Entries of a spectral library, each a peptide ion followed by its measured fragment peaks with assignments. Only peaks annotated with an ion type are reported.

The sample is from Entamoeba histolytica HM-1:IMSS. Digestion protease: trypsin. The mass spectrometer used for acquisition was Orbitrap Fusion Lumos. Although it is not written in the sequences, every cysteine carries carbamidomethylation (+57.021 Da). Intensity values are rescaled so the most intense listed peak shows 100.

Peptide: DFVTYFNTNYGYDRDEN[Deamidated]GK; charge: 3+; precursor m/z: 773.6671
173.128 10 int VT-CO
183.113 6 int VT-H2O
201.124 19 int VT
204.134 25 y2
216.098 13 int NT
235.108 100 a2
237.124 21 int TY-CO
262.119 7 int FN
263.103 65 b2
265.118 13 int TY
319.161 5 y3
348.192 6 int FVT
362.171 10 b3
445.209 10 b4-H2O
463.217 5 b4
716.799 5 y12²⁺
717.306 5 y12²⁺+i
719.330 7 y6
765.311 6 y13-NH3²⁺
838.848 5 y14-NH3²⁺
847.356 18 y14²⁺
847.859 20 y14²⁺+i
928.892 9 y15²⁺
979.410 16 y16²⁺
1028.943 5 y17²⁺
1054.441 22 y9
1217.505 13 y10
1331.546 11 y11
1432.589 9 y12
1546.635 8 y13
Match confidence: firm, 99%

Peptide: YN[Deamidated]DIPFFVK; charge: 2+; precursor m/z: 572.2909
120.081 19 immonium F
129.102 10 y1-H2O
130.086 6 y1-NH3
136.076 100 immonium Y
147.113 10 y1
201.124 4 int DI-CO
217.134 3 int PF-CO
229.118 2 int DI
231.061 2 int N[Deamidated]D
245.128 10 int PF
246.181 4 y2
262.071 2 b2-NH3
279.097 4 b2
344.145 2 int N[Deamidated]DI
392.197 15 int PFF
393.250 8 y3
394.124 9 b3
491.266 5 int PFFV
540.318 3 y4
637.370 32 y5
750.453 8 y6
865.483 4 y7
980.507 19 y8
Match confidence: firm, 99%

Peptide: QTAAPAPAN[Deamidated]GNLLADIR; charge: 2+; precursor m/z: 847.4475
169.097 13 int AP
175.119 12 y1
212.103 13 b2-H2O
213.087 5 b2-NH3
230.114 31 b2
240.134 6 int AAP
283.140 20 b3-H2O
284.124 14 b3-NH3
288.203 59 y2
301.151 23 b3
354.177 26 b4-H2O
355.159 12 b4-NH3
372.188 19 b4
577.812 43 y11²⁺
661.858 7 y13²⁺
838.442 7 precursor-H2O²⁺
838.942 8 precursor-H2O²⁺+i
871.499 44 y8
986.526 34 y9
1057.564 8 y10
1137.583 6 y11-NH3
1154.616 60 y11
1225.651 12 y12
1322.705 100 y13
1393.745 12 y14
1464.784 7 y15
Match confidence: firm, 99%

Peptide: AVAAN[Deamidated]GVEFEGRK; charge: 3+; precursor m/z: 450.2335
143.081 14 int AA
143.118 100 a2
147.113 19 y1
157.097 3 int GV
171.113 37 b2
242.150 6 b3
244.093 5 int AN[Deamidated]G
272.124 9 int N[Deamidated]GV
315.131 3 int AAN[Deamidated]G
343.160 3 int AN[Deamidated]GV
360.236 9 y3
374.192 5 y6-H2O²⁺
383.198 5 y6²⁺
401.166 4 int N[Deamidated]GVE
432.733 7 y7²⁺
461.243 19 y8²⁺
489.278 12 y4
509.751 4 y9-H2O²⁺
518.757 38 y9²⁺
554.275 21 y10²⁺
589.790 9 y11²⁺
636.346 26 y5
747.377 7 y6-H2O
765.389 37 y6
864.461 8 y7
921.478 10 y8
1036.505 23 y9
Match confidence: firm, 99%

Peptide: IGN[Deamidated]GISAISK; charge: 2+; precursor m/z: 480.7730
129.102 34 y1-H2O
130.086 16 y1-NH3
143.118 15 a2
147.113 25 y1
171.113 22 b2
234.145 13 y2
258.145 5 a3
347.229 11 y3
418.266 6 y4
505.299 23 y5
586.321 7 a7
614.314 5 b7
618.382 5 y6
675.402 12 y7
790.429 25 y8
829.442 9 y9-H2O
847.452 100 y9
Match confidence: firm, 99%